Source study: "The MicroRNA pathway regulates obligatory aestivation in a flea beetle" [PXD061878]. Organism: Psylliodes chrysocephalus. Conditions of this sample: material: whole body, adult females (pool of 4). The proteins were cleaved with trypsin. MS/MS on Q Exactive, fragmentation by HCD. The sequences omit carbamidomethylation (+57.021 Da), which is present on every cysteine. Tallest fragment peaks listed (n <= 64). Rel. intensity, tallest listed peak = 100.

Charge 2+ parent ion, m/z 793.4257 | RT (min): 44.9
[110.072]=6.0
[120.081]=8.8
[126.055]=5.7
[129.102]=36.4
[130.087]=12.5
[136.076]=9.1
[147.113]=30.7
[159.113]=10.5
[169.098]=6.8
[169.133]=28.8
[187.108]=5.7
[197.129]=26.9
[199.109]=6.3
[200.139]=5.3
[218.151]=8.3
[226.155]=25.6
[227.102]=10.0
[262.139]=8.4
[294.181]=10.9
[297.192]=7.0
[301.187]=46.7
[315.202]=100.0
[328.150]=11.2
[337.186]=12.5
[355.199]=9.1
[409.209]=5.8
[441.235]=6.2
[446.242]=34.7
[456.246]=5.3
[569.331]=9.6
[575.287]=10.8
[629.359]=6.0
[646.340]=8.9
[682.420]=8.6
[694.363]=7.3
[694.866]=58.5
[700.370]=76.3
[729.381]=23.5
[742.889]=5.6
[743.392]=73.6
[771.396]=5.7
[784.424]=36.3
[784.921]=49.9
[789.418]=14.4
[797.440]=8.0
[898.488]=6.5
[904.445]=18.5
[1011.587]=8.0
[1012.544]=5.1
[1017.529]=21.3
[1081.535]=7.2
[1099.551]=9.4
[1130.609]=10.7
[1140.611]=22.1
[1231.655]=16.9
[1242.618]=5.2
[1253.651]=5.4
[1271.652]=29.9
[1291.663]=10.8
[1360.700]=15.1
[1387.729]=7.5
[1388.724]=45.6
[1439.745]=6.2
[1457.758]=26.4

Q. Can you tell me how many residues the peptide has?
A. Length: 14 residues.

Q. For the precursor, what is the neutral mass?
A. Neutral mass = 2 × (m/z − 1.00728) = 1584.837 Da.

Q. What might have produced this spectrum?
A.
1. KPETLLDTIEMPAK [very strong, 99%]

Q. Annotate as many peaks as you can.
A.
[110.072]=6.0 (?)
[120.081]=8.8 (?)
[126.055]=5.7 (?)
[129.102]=36.4 (y1-H2O)
[130.087]=12.5 (y1-NH3)
[136.076]=9.1 (?)
[147.113]=30.7 (y1)
[159.113]=10.5 (?)
[169.098]=6.8 (internal-PA)
[169.133]=28.8 (?)
[187.108]=5.7 (?)
[197.129]=26.9 (?)
[199.109]=6.3 (internal-PE-CO)
[200.139]=5.3 (y2-H2O)
[218.151]=8.3 (y2)
[226.155]=25.6 (b2)
[227.102]=10.0 (internal-PE)
[262.139]=8.4 (?)
[294.181]=10.9 (?)
[297.192]=7.0 (y3-H2O)
[301.187]=46.7 (?)
[315.202]=100.0 (y3)
[328.150]=11.2 (internal-PET)
[337.186]=12.5 (b3-H2O)
[355.199]=9.1 (b3)
[409.209]=5.8 (?)
[441.235]=6.2 (b8-NH3++)
[446.242]=34.7 (y4)
[456.246]=5.3 (b4)
[569.331]=9.6 (b5)
[575.287]=10.8 (y5)
[629.359]=6.0 (?)
[646.340]=8.9 (?)
[682.420]=8.6 (b6)
[694.363]=7.3 (?)
[694.866]=58.5 (?)
[700.370]=76.3 (?)
[729.381]=23.5 (y13++)
[742.889]=5.6 (?)
[743.392]=73.6 (?)
[771.396]=5.7 (?)
[784.424]=36.3 (p-H2O++)
[784.921]=49.9 (p-NH3++)
[789.418]=14.4 (y7)
[797.440]=8.0 (b7)
[898.488]=6.5 (b8)
[904.445]=18.5 (y8)
[1011.587]=8.0 (?)
[1012.544]=5.1 (?)
[1017.529]=21.3 (y9)
[1081.535]=7.2 (?)
[1099.551]=9.4 (?)
[1130.609]=10.7 (y10)
[1140.611]=22.1 (b10)
[1231.655]=16.9 (y11)
[1242.618]=5.2 (?)
[1253.651]=5.4 (b11-H2O)
[1271.652]=29.9 (b11)
[1291.663]=10.8 (?)
[1360.700]=15.1 (y12)
[1387.729]=7.5 (?)
[1388.724]=45.6 (?)
[1439.745]=6.2 (b13)
[1457.758]=26.4 (y13)

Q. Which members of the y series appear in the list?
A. y1, y2, y3, y4, y5, y7, y8, y9, y10, y11, y12 and y13.

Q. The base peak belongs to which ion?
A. The ion at m/z 315.202 is y3, corresponding to the last 3 residues (PAK), charge 1+.

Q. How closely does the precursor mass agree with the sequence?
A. The deviation from the calculated m/z of 793.4289 is -4.1 ppm.

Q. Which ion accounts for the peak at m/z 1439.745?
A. The peak at m/z 1439.745 is assigned to b13, which represents the first 13 residues (KPETLLDTIEMPA), charge 1+.